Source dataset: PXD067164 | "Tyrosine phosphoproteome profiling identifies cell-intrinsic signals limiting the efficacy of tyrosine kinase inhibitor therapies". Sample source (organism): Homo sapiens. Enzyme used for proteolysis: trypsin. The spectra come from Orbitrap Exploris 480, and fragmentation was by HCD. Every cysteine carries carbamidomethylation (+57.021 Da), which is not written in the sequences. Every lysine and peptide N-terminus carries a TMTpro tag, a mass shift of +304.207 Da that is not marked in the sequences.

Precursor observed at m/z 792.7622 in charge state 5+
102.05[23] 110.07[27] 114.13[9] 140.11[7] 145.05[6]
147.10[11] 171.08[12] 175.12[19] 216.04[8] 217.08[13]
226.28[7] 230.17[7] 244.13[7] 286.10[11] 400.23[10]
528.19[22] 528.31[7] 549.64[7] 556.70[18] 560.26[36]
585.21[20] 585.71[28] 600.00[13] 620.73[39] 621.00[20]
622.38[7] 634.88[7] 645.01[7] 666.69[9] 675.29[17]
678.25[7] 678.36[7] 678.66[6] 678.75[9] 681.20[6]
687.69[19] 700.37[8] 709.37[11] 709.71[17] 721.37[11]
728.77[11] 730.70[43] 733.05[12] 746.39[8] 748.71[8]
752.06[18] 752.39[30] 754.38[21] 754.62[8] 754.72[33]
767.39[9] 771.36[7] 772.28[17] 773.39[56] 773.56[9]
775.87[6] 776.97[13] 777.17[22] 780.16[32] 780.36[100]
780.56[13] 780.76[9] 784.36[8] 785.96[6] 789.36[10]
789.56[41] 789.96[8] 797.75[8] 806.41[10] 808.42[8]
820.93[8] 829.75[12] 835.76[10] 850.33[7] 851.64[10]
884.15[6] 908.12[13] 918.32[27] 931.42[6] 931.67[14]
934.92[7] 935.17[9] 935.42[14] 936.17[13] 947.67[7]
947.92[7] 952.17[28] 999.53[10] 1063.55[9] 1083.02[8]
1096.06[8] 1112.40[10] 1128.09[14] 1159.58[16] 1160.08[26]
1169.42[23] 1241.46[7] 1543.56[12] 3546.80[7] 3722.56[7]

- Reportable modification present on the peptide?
  Yes, namely oxidation on M8 and phosphorylation on Y25.

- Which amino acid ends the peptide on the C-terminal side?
  It is arginine (R).

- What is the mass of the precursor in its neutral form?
  The calculation (m/z − 1.00728) × 5 returns 3958.775 Da.

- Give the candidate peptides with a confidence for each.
  * KGSTFRPM[+15.9949]DTDAEEAGVSTDAGGHY[+79.9663]DCPQR (95%)

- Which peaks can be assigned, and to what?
  175.12 (y1), 400.23 (y3), 560.26 (y4), 675.29 (y5), 918.32 (y6), 528.19 (y7++), 1112.40 (y8), 556.70 (y8++), 1169.42 (y9), 585.21 (y9++), 620.73 (y10++), 678.25 (y11++), 728.77 (y12++), 1543.56 (y13), 772.28 (y13++), 850.33 (y15++), 621.00 (b11+++), 687.69 (b13+++), 730.70 (b14+++), 754.38 (b15+++), 1159.58 (b16++), 773.39 (b16+++), 806.41 (b17+++), 634.88 (b6-NH3++), 789.36 (precursor-NH3^5), 244.13 (int(GVS)), 102.05 (immonium E), 110.07 (immonium H), 216.04 (immonium Y(ph)), 585.71 (y9++ isotope), 678.75 (y11++ isotope), 754.72 (b15+++ isotope), 789.56 (precursor-NH3^5 isotope), 1160.08 (b16++ isotope)

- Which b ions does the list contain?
  b11, b13, b14, b15, b16 and b17.

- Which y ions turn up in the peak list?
  y1, y3, y4, y5, y6, y7, y8, y9, y10, y11, y12, y13 and y15.

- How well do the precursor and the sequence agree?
  The deviation from the calculated m/z of 792.7622 is -0.1 ppm.